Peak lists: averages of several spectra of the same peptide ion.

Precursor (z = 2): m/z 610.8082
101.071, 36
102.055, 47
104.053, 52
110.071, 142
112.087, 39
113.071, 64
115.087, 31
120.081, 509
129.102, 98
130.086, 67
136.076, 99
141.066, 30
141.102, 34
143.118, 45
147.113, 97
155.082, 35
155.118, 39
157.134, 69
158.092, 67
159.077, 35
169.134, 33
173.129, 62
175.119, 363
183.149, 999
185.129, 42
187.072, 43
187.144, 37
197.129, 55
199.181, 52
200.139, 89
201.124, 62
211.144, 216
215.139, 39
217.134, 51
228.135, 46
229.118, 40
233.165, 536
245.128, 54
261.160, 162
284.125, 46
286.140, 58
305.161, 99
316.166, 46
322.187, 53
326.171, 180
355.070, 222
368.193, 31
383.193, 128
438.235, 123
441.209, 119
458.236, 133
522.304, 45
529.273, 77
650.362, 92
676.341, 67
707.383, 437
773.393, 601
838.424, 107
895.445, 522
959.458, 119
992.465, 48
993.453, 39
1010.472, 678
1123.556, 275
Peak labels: imm(M) (104.05); imm(R-17) (112.09); imm(F) (120.08); internal-AS-18 (141.07); y1-17 (158.09); internal-AS (159.08); internal-SI-28 (173.13); y1 (175.12); a2 (183.15); internal-SI (201.12); b2 (211.14); internal-LD (229.12); internal-IF-28 (233.17); internal-IF (261.16); internal-LDG (286.14); y2-17 (305.16); y2 (322.19); b3 (326.17); b4 (383.19); y4 (522.30); y6 (650.36); y7 (707.38); y8 (838.42); y9 (895.45); y10-18 (992.47); y10-17 (993.45); y10 (1010.47); y11 (1123.56)
Candidates, best first: {"PLDGMGGASIFR": 0.99}
Chemical formula: C53H85N15O16S
Intensity explained: 66%
Bond coverage: 9 of 11
Protein: Glutathione synthetase (gshB, P04425)
Species: Escherichia coli

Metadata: Organism(s): Escherichia coli. The method of fragmentation was HCD.